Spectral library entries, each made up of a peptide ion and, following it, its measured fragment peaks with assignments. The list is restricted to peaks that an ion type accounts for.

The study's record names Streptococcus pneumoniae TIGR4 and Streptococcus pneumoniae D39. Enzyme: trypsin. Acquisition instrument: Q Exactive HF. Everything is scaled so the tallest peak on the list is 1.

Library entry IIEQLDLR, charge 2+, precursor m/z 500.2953
86.097 = 1.00 <L/I immonium>
288.203 = 0.50 <y2>
199.180 = 0.40 <a2>
773.408 = 0.19 <y6>
175.119 = 0.15 <y1>
644.382 = 0.08 <y5>
227.177 = 0.07 <b2>
P(correct): 0.98

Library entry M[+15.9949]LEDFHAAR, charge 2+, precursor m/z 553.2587
233.131 = 1.00 <a2>
86.097 = 0.71 <L/I immonium>
601.314 = 0.62 <y5>
317.193 = 0.57 <y3>
845.391 = 0.43 <y7>
175.118 = 0.41 <y1>
716.342 = 0.39 <y6>
246.155 = 0.37 <y2>
110.072 = 0.36 <H immonium>
454.243 = 0.30 <y4>
197.129 = 0.25 <b2-CH4SO>
261.129 = 0.24 <b2>
P(correct): 0.99